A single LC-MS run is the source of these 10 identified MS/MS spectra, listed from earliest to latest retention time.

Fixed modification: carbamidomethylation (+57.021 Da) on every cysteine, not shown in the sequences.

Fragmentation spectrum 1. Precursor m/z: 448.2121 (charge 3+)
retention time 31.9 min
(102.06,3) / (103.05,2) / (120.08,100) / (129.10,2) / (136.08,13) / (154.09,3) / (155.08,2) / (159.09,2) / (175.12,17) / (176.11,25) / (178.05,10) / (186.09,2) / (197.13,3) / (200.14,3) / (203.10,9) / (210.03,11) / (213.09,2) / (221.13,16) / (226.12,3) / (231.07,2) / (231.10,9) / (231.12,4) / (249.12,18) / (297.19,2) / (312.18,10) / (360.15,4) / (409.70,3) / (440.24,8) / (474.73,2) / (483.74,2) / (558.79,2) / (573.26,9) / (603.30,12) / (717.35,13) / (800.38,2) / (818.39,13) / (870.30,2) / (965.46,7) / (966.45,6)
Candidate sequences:
- FTEFTNYQHR (confident)
PTMs: none
Precursor error: +3.2 ppm
Precursor neutral mass: 1341.614 Da
Order taken from the database: F1-T2, T5-N6
Assignments:
Imm-F: 120.08
b2: 249.12
y1: 175.12
a2: 221.13
Imm-Y: 136.08
y6: 818.39
y4: 603.30
y2: 312.18
int. TE: 231.10
int. TE-CO: 203.10
y3: 440.24
y7: 965.46
b3-H2O: 360.15
y6++: 409.70
Imm-E: 102.06
y6-H2O: 800.38
int. TE-H2O: 213.09

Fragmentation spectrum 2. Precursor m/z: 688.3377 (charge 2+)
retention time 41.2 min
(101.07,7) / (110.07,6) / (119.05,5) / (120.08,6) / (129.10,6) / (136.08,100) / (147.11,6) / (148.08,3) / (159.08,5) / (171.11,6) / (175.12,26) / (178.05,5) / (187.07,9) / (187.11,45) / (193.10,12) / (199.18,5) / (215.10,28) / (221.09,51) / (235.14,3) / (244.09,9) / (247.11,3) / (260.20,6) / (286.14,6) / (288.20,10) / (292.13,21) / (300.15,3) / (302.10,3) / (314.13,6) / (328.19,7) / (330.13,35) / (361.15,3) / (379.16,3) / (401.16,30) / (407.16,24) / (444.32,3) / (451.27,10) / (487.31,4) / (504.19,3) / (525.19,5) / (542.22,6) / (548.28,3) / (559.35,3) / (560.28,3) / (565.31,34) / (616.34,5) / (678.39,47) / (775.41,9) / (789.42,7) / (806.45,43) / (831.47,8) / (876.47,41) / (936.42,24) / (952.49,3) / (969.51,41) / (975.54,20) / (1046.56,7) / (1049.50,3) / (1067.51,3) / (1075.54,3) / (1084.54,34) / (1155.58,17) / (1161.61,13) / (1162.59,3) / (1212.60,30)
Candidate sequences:
- YGADYQINYLR (confident)
PTMs: none
Precursor error: +2.9 ppm
Precursor neutral mass: 1374.661 Da
Order taken from the database: none
Assignments:
Imm-Y: 136.08
b2: 221.09
y5: 678.39
y6: 806.45
y7: 969.51
y8: 1084.54
y4: 565.31
y10: 1212.60
y1: 175.12
b4: 407.16
b3: 292.13
y9: 1155.58
a2: 193.10
y3: 451.27
y2: 288.20
int. GAD: 244.09
int. AD: 187.07
Imm-Q: 101.07
y6-NH3: 789.42
int. AD-CO: 159.08
y7-NH3: 952.49
a4: 379.16
y4-NH3: 548.28
y8-NH3: 1067.51
Apparently also in the isolation window: DVDAVTTDDAILK [z=2] - y1 147.11, b2 215.10, y2 260.20, b3 330.13, b4 401.16, y4 444.32, y7 775.41, y8 876.47, y9 975.54, y11 1161.61

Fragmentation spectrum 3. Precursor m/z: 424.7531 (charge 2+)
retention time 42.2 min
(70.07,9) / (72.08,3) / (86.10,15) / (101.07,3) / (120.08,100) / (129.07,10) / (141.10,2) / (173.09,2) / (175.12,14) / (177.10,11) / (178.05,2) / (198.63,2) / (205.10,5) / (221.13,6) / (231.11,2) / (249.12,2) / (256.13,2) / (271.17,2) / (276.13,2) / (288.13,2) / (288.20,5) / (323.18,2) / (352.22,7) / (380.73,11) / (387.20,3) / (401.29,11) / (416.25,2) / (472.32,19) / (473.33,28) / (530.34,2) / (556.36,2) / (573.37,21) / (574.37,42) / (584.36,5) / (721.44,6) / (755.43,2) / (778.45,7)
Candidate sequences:
- AGFTALLR (confident)
PTMs: none
Precursor error: +0.1 ppm
Precursor neutral mass: 847.492 Da
Order taken from the database: A1-G2
Assignments:
Imm-F: 120.08
y5: 573.37
y4: 472.32
Imm-L/I: 86.10
y1: 175.12
y3: 401.29
int. GF-CO: 177.10
b2: 129.07
int. FT-CO: 221.13
int. GF: 205.10
y2: 288.20
a2: 101.07
y2-NH3: 271.17
b3: 276.13
int. FT: 249.12
int. TA: 173.09
int. FT-H2O: 231.11

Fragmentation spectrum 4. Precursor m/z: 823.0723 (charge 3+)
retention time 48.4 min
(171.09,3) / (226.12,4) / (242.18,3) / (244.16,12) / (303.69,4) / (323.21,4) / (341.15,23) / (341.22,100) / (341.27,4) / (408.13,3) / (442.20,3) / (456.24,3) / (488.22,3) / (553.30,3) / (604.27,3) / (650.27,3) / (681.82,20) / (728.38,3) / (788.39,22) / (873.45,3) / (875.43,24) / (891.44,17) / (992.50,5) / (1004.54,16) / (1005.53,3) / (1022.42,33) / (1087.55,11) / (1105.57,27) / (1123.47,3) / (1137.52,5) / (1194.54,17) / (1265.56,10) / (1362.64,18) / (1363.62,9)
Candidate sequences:
- IKIEDEYLTPAGDFSGFQDPPK (confident)
PTMs: none
Precursor error: -0.2 ppm
Precursor neutral mass: 2466.195 Da
Order taken from the database: I1-K2, I3-E6, D13-F14, G16-Q18, P21-K22
Assignments:
y3: 341.22
b9: 1105.57
y8: 875.43
int. QDP: 341.15
y7: 788.39
y13++: 681.82
y13: 1362.64
y11: 1194.54
b7: 891.44
b8: 1004.54
y2: 244.16
b9-H2O: 1087.55
y12: 1265.56
y10: 1137.52
y3-H2O: 323.21
int. PAG: 226.12
b6: 728.38
b7-H2O: 873.45
y4: 456.24
b9++: 553.30
b2: 242.18
int. FQDP: 488.22

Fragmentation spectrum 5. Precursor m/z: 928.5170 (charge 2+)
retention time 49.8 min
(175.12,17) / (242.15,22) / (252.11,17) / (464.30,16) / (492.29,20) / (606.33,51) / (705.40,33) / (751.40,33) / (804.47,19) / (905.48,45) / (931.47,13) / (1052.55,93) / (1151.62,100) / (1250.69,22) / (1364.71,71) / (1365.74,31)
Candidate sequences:
- IGALHNVVFGGFSPTALR (fairly confident)
PTMs: none
Precursor error: +4.8 ppm
Precursor neutral mass: 1855.019 Da
Order taken from the database: I1-A3, G10-L17
Assignments:
y11: 1151.62
y10: 1052.55
y13: 1364.71
b6: 606.33
y9: 905.48
y14++: 751.40
b7: 705.40
b3: 242.15
y12: 1250.69
b5: 492.29
b8: 804.47
int. HN: 252.11
y1: 175.12
a5: 464.30

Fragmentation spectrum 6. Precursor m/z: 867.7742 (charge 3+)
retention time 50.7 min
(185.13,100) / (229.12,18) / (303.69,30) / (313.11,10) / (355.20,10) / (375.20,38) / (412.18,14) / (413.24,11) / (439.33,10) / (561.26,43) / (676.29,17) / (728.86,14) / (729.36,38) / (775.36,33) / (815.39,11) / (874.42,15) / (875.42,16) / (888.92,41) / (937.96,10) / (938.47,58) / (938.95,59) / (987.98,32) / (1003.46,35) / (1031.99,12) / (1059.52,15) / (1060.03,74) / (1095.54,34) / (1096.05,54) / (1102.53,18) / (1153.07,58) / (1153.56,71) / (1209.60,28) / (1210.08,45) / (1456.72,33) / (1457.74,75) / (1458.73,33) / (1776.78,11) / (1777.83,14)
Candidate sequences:
- ALLDAGSVVFGDPEKVEVVDADAER (confident)
PTMs: none
Precursor error: +1.5 ppm
Precursor neutral mass: 2600.301 Da
Order taken from the database: A1-L2, L3-D4, G6-V8, V9-D12, P13-K15, A21-D22, A23-R25
Assignments:
b2: 185.13
y5: 561.26
y3: 375.20
y9: 1003.46
y7: 775.36
y13: 1456.72
y10: 1102.53
y6: 676.29
y8 M+1: 875.42
y8: 874.42
y20++: 1059.52
y13++: 728.86
b4: 413.24
int. PEK: 355.20
y17++: 937.96

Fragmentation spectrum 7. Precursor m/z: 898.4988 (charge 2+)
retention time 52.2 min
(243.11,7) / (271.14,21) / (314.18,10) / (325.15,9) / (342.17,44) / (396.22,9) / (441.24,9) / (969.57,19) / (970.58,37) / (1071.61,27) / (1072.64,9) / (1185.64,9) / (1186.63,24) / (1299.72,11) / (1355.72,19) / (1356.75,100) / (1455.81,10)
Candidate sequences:
- VGNAVGLDTPASAIELLR (fairly confident)
PTMs: none
Precursor error: -0.5 ppm
Precursor neutral mass: 1794.983 Da
Order taken from the database: V1-N3, G6-L7, D8-T9, P10-R18
Assignments:
b4: 342.17
b3: 271.14
y9: 969.57
a4: 314.18
b5: 441.24
y11: 1185.64
b4-NH3: 325.15
int. GNA: 243.11

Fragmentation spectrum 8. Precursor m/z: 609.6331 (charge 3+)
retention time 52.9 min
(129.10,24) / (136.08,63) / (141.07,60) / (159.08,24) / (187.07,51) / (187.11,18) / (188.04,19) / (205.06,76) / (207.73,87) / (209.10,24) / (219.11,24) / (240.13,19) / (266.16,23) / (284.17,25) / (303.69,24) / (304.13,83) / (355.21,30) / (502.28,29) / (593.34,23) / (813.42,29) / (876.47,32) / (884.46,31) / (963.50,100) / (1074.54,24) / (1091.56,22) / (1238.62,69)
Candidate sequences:
- ADVGM[+15.9949]VFQSFNLFAHK (confident)
PTMs: oxidation on M5
Precursor error: -2.6 ppm
Precursor neutral mass: 1825.877 Da
Order taken from the database: A1-D2, V3-V6, F10-L12, H15-K16
Assignments:
y8: 963.50
int. VGM[+15.9949]: 304.13
y10: 1238.62
b2: 187.07
y7: 876.47
y3: 355.21
y4: 502.28
y2: 284.17
a2: 159.08
y9-NH3: 1074.54
y1-H2O: 129.10
y2-H2O: 266.16
y9: 1091.56

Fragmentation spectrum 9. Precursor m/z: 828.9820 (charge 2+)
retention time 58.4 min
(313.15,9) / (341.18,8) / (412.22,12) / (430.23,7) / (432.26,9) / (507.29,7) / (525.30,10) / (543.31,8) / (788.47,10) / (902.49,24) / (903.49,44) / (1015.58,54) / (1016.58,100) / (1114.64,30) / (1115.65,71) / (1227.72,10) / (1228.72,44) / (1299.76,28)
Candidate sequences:
- VGTTALVLDLIESGIR (fairly confident)
PTMs: none
Precursor error: +2.2 ppm
Precursor neutral mass: 1655.949 Da
Order taken from the database: V1-A5, D9-E12, S13-R16
Assignments:
y9: 1015.58
y10: 1114.64
y8: 902.49
b5-H2O: 412.22
b6-H2O: 525.30
y11: 1227.72
y4: 432.26
b6: 543.31
b4-H2O: 341.18
b5: 430.23

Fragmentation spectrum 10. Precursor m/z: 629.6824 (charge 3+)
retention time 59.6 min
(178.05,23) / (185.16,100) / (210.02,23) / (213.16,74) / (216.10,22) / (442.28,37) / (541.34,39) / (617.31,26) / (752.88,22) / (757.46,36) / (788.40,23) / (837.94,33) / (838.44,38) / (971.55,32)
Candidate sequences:
- VLVATGIHDDLPDVPGLR (fairly confident)
PTMs: none
Precursor error: -0.4 ppm
Precursor neutral mass: 1886.025 Da
Order taken from the database: V1-L2, T5-I7, H8-D13, P15-R18
Assignments:
a2: 185.16
b2: 213.16
y5: 541.34
y16++ M+1: 838.44
y4: 442.28
y16++: 837.94
y11++: 617.31
y15++: 788.40
y14++: 752.88

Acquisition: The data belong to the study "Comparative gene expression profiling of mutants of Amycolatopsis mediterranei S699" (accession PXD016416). Sample origin: Amycolatopsis mediterranei S699. Sample conditions: material: cells. Protein cleavage by trypsin. Spectrometer: Q Exactive.